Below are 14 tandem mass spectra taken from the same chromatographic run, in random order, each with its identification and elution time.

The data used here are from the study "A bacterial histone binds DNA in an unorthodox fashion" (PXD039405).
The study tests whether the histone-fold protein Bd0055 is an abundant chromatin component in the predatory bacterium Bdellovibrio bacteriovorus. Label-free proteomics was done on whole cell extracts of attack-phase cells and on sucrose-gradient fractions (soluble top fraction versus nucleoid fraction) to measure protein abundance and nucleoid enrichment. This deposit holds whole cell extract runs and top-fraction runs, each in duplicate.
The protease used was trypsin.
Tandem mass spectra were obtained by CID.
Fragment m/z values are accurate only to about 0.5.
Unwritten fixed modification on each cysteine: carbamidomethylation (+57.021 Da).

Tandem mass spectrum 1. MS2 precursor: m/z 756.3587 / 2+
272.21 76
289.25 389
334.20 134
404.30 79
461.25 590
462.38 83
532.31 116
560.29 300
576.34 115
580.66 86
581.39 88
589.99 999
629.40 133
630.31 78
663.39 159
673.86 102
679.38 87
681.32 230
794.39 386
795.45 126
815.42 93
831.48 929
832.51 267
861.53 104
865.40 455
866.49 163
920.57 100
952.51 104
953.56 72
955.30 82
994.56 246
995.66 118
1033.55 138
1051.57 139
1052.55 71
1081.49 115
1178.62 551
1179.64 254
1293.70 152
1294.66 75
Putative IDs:
1) FADPSYLASVGDNR: confident, 99%
Assigned peaks: 272.21 y2-NH3+ | 289.25 y2+ | 334.20 b3+ | 404.30 y3+ | 461.25 y4+ | 462.38 y4+ 13C | 532.31 y10-H2O++ | 560.29 y5+ | 589.99 y11++ | 629.40 y6-H2O+ | 663.39 b6-H2O+ | 673.86 y13-H2O++ | 681.32 b6+ | 794.39 b7+ | 795.45 b7+ 13C | 831.48 y8+ | 832.51 y8+ 13C | 865.40 b8+ | 866.49 b8+ 13C | 952.51 b9+ | 953.56 b9+ 13C | 994.56 y9+ | 995.66 y9+ 13C | 1033.55 b10-H2O+ | 1051.57 b10+ | 1052.55 b10+ 13C | 1081.49 y10+ | 1178.62 y11+ | 1179.64 y11+ 13C | 1293.70 y12+ | 1294.66 y12+ 13C
tR = 102.7 min

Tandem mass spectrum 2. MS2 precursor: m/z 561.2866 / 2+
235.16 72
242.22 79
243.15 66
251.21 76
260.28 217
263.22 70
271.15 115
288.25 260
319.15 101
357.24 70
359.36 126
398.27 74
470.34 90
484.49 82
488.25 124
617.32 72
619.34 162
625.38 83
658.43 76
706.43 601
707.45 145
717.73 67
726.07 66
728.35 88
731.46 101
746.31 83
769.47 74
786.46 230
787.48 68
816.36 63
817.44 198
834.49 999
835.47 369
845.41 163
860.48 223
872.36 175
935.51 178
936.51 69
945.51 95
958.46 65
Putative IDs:
1) WTQSMEVLK: confident, 99%
Assigned peaks: 242.22 y2-H2O+ | 260.28 y2+ | 271.15 b2-NH3+ | 288.25 b2+ | 359.36 y3+ | 398.27 b3-H2O+ | 470.34 y4-H2O+ | 488.25 y4+ | 617.32 b5-NH3+ | 619.34 y5+ | 706.43 y6+ | 707.45 y6+ 13C | 746.31 b6-NH3+ | 816.36 y7-H2O+ | 817.44 y7-NH3+ | 834.49 y7+ | 835.47 y7+ 13C | 845.41 b7-NH3+ | 935.51 y8+ | 936.51 y8+ 13C | 958.46 b8-NH3+
tR = 84.2 min

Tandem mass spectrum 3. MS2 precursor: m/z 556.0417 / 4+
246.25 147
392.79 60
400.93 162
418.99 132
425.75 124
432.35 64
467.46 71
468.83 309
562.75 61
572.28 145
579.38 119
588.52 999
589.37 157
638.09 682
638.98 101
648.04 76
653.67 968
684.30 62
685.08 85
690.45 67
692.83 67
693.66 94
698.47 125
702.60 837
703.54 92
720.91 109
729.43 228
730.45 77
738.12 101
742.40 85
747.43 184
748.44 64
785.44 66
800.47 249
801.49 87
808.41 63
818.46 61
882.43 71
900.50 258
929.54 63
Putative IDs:
1) VREHSNLPIEVEAGTVEDVK: confident, 99%
Assigned peaks: 246.25 y2+ | 418.99 b7++ | 425.75 b11+++ | 467.46 b8++ | 468.83 b12+++ | 572.28 y5-NH3+ or b16-H2O+++ | 579.38 b10-H2O++ or y11-H2O++ | 588.52 y11++ or b10++ | 638.09 b11++ | 690.45 y6+ | 693.66 y13++ or b12-H2O++ | 702.60 b12++ | 738.12 b13++ | 747.43 y7+ | 748.44 y7+ 13C | 800.47 y8-H2O+ | 801.49 y8-H2O+ 13C | 929.54 y9-H2O+
tR = 83.2 min

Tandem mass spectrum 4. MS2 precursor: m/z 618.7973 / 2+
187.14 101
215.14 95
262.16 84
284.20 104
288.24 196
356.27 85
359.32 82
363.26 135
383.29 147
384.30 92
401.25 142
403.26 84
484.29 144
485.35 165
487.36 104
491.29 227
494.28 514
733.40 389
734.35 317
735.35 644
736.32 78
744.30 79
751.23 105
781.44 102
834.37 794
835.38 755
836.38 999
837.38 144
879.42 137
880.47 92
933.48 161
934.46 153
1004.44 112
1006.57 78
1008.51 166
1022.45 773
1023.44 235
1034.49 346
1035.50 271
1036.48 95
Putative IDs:
1) TLWTEDQTSR: confident, 99%
Assigned peaks: 187.14 a2+ | 215.14 b2+ | 262.16 y2+ | 359.32 y6-H2O++ | 363.26 y3+ | 383.29 b3-H2O+ | 401.25 b3+ | 484.29 b4-H2O+ | 491.29 y4+ | 735.35 y6+ | 736.32 y6+ 13C | 836.38 y7+ | 837.38 y7+ 13C | 1004.44 y8-H2O+ | 1022.45 y8+ | 1023.44 y8+ 13C
tR = 68.6 min

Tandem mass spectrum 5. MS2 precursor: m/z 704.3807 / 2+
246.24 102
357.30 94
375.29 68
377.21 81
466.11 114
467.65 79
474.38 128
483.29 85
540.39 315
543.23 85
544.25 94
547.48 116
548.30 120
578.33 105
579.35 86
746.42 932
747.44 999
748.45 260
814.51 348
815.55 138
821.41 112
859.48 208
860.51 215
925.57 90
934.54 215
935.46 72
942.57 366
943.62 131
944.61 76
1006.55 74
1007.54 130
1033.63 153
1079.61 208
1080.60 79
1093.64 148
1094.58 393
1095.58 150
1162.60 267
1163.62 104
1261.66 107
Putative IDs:
1) AEQHQLNIVEVK: confident, 99%
Assigned peaks: 246.24 y2+ | 357.30 y3-H2O+ | 375.29 y3+ | 466.11 b4+ | 467.65 b8++ | 474.38 y4+ | 540.39 y9++ | 814.51 y7+ | 815.55 y7+ 13C | 821.41 b7+ | 925.57 y8-NH3+ | 934.54 b8+ | 935.46 b8+ 13C | 942.57 y8+ | 943.62 y8+ 13C | 1033.63 b9+ | 1079.61 y9+ | 1080.60 y9+ 13C | 1162.60 b10+ | 1163.62 b10+ 13C | 1261.66 b11+
tR = 61.1 min

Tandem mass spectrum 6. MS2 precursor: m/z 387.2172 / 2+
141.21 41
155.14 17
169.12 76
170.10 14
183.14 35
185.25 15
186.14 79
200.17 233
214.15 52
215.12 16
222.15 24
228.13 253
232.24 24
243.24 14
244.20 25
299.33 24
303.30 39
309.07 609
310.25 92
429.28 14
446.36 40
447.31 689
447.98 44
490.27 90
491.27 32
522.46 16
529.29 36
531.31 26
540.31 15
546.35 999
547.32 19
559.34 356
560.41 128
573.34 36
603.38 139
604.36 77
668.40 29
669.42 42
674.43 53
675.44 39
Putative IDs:
1) NLVGSQR: fairly confident, 90%
Assigned peaks: 200.17 a2+ | 228.13 b2+ | 299.33 a3+ | 303.30 y2+ | 309.07 b3-H2O+ | 447.31 y4+ | 529.29 y5-NH3+ | 546.35 y5+ | 547.32 y5+ 13C
tR = 30.7 min

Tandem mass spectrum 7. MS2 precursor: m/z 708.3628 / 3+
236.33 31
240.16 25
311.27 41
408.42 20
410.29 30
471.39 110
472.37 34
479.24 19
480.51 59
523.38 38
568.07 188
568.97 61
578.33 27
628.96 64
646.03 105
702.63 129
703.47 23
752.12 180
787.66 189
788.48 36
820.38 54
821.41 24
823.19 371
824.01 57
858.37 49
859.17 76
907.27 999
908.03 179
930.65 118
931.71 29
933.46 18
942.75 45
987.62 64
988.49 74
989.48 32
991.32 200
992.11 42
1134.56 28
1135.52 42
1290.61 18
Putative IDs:
1) AAPAPAAAVIPFDTDEDPRAK: confident, 99%
Assigned peaks: 236.33 y4++ | 240.16 b3+ | 311.27 b4+ | 471.39 y4+ | 472.37 y4+ 13C | 479.24 b6+ | 628.96 y18+++ | 646.03 y11++ | 752.12 y13++ | 787.66 y14++ | 823.19 y15++ | 858.37 y16++ | 907.27 y17++ | 930.65 b11+ | 942.75 y18++ | 991.32 y19++ | 1290.61 y11+
tR = 102.7 min

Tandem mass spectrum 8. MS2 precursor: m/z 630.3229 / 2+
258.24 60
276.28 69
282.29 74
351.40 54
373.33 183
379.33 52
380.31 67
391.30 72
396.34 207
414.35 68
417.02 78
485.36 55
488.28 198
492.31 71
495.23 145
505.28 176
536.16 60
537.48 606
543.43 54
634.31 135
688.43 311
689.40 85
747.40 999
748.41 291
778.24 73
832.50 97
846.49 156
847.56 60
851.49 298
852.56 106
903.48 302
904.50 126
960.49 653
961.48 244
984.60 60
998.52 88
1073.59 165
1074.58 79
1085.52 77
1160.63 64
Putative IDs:
1) VSLGGVLENDEK: fairly confident, 90%
Assigned peaks: 258.24 y2-H2O+ | 276.28 y2+ | 282.29 b3-H2O+ | 391.30 y3+ | 396.34 b5-H2O+ | 414.35 b5+ | 485.36 a6+ | 488.28 y4-NH3+ | 495.23 b6-H2O+ | 505.28 y4+ | 537.48 y10++ | 634.31 y5+ | 747.40 y6+ | 748.41 y6+ 13C | 846.49 y7+ | 847.56 y7+ 13C | 851.49 b9-H2O+ | 852.56 b9-H2O+ 13C | 903.48 y8+ | 904.50 y8+ 13C | 960.49 y9+ | 961.48 y9+ 13C | 984.60 b10+ | 1073.59 y10+ | 1074.58 y10+ 13C | 1085.52 a11+ | 1160.63 y11+
tR = 89.9 min

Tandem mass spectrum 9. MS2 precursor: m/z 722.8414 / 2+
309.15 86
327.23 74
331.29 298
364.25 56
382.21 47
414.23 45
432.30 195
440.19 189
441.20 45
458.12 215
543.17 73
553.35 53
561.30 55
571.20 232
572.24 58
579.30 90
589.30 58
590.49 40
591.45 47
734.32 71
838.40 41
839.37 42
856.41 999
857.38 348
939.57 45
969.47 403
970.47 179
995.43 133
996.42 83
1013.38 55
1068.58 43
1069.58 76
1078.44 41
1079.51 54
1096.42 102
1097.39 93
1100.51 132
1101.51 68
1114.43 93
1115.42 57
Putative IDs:
1) EGGTMIYNFTPSK: confident, 99%
Assigned peaks: 327.23 b4-H2O+ | 331.29 y3+ | 414.23 y4-H2O+ | 432.30 y4+ | 458.12 b5-H2O+ | 571.20 b6-H2O+ | 579.30 y5+ | 589.30 b6+ | 734.32 b7-H2O+ | 839.37 y7-NH3+ | 856.41 y7+ | 857.38 y7+ 13C | 969.47 y8+ | 970.47 y8+ 13C | 995.43 b9-H2O+ | 1013.38 b9+ | 1096.42 b10-H2O+ | 1100.51 y9+ | 1101.51 y9+ 13C | 1114.43 b10+ | 1115.42 b10+ 13C
tR = 98.8 min

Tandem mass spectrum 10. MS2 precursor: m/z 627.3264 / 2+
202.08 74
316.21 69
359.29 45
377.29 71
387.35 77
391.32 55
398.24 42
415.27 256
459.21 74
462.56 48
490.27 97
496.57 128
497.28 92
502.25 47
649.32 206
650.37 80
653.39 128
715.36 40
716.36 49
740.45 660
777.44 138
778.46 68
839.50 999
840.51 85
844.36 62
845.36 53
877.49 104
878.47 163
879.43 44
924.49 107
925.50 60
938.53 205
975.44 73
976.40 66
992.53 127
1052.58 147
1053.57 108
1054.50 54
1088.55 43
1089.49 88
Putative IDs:
1) NSNVVSYIETK: fairly confident, 90%
Assigned peaks: 202.08 b2+ | 316.21 b3+ | 359.29 y3-H2O+ | 377.29 y3+ | 387.35 a4+ | 398.24 b4-NH3+ | 415.27 b4+ | 490.27 y4+ | 497.28 b5-NH3+ | 653.39 y5+ | 740.45 y6+ | 839.50 y7+ | 840.51 y7+ 13C | 877.49 b8+ | 938.53 y8+ | 1052.58 y9+ | 1053.57 y9+ 13C | 1089.49 b10-H2O+
tR = 82.5 min

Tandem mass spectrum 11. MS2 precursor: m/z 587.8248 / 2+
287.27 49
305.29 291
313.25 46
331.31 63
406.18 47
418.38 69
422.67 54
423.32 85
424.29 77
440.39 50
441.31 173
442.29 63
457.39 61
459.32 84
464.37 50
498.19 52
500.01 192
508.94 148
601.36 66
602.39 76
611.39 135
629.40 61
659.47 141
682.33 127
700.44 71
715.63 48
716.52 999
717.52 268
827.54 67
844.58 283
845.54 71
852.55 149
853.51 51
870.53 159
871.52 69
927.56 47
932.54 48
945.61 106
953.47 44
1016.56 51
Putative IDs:
1) GTATQGIAGIGTK: confident, 99%
Assigned peaks: 287.27 y3-H2O+ | 305.29 y3+ | 313.25 b4-H2O+ | 331.31 b4+ | 418.38 y4+ | 441.31 b5-H2O+ | 457.39 y5-H2O+ | 459.32 b5+ | 500.01 y11-H2O++ | 508.94 y11++ | 611.39 b7-H2O+ | 629.40 b7+ | 659.47 y7+ | 700.44 b8+ | 716.52 y8+ | 717.52 y8+ 13C | 827.54 y9-NH3+ | 844.58 y9+ | 845.54 y9+ 13C | 852.55 b10-H2O+ | 870.53 b10+ | 871.52 b10+ 13C | 927.56 b11+ | 945.61 y10+
tR = 59.7 min

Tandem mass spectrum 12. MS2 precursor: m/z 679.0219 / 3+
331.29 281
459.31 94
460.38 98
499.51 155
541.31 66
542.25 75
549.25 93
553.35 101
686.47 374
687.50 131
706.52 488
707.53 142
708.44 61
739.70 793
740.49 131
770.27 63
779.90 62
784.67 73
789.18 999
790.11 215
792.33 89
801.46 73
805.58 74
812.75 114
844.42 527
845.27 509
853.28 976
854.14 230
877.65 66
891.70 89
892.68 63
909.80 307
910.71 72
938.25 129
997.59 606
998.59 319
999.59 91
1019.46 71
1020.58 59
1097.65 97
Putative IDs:
1) CGIQVTELHPVDPELISK: confident, 99%
Assigned peaks: 331.29 b3+ | 459.31 b4+ | 460.38 y4+ | 499.51 y9++ | 541.31 b5-NH3+ | 686.47 y6+ | 687.50 y6+ 13C | 739.70 y13++ | 789.18 y14++ | 801.46 y7+ | 853.28 y15++ | 909.80 y16++ | 938.25 y17++ | 997.59 y9+ | 998.59 y9+ 13C
tR = 111.2 min

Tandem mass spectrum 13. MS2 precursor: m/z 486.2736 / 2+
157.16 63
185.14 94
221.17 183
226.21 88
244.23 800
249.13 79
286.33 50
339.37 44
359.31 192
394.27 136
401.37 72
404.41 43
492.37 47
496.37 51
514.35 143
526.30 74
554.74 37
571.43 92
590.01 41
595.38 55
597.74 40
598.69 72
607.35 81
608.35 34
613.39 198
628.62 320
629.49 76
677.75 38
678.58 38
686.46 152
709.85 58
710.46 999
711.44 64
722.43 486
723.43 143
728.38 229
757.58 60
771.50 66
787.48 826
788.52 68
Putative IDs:
1) ALTDIVDPK: confident, 98%
Assigned peaks: 157.16 a2+ | 185.14 b2+ | 226.21 y2-H2O+ | 244.23 y2+ | 359.31 y3+ | 394.27 y7++ | 401.37 b4+ | 496.37 b5-H2O+ | 514.35 b5+ | 571.43 y5+ | 595.38 b6-H2O+ | 613.39 b6+ | 686.46 y6+ | 710.46 b7-H2O+ | 728.38 b7+ | 787.48 y7+ | 788.52 y7+ 13C
tR = 87.7 min

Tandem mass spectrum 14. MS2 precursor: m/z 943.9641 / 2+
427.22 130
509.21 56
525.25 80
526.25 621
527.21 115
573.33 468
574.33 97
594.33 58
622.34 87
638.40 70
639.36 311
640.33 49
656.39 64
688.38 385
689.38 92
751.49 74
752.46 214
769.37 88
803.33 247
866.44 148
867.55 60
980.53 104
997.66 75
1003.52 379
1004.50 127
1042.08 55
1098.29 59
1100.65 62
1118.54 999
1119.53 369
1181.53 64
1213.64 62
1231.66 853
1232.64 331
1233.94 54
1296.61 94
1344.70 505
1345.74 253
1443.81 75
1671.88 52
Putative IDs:
1) QSGGNVIIDISDDGGGINR: confident, 99%
Assigned peaks: 427.22 b5-NH3+ | 525.25 b6-H2O+ | 526.25 b6-NH3+ | 527.21 b6-NH3+ 13C | 573.33 y6+ | 574.33 y6+ 13C | 638.40 b7-H2O+ | 639.36 b7-NH3+ | 640.33 b7-NH3+ 13C | 656.39 b7+ | 688.38 y7+ | 689.38 y7+ 13C | 751.49 b8-H2O+ | 752.46 b8-NH3+ | 769.37 b8+ | 803.33 y8+ | 866.44 b9-H2O+ | 980.53 b10-NH3+ | 997.66 b10+ | 1003.52 y10+ | 1004.50 y10+ 13C | 1100.65 y11-H2O+ | 1118.54 y11+ | 1119.53 y11+ 13C | 1181.53 b12-H2O+ | 1213.64 y12-H2O+ | 1231.66 y12+ | 1232.64 y12+ 13C | 1296.61 b13-H2O+ | 1344.70 y13+ | 1345.74 y13+ 13C | 1443.81 y14+ | 1671.88 y17+
tR = 111.4 min